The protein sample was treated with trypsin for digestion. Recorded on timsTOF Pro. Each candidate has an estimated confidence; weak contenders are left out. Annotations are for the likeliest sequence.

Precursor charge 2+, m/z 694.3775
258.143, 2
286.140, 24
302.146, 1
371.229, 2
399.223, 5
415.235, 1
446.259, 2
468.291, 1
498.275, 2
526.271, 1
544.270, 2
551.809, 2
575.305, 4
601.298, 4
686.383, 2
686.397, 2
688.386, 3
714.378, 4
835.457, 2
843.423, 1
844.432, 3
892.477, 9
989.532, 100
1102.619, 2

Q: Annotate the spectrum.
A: 446.259 y4 | 575.305 y5 +E | 688.386 y6 +I | 835.457 y7 +F | 892.477 y8 +G | 989.532 y9 +P | 1102.619 y10 +I | 551.809 y10^2+ | 286.140 b3 +DGL | 399.223 b4 +I | 371.229 y3-18 | 258.143 a3 | 415.235 internal IPGF | 601.298 internal PGFIEG

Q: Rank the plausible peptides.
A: DGLIPGFIEGIEK (confidence 99%)

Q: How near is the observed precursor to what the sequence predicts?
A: m/z calculated: 694.3770. Resulting error: +0.7 ppm.

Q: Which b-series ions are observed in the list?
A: b3 and b4.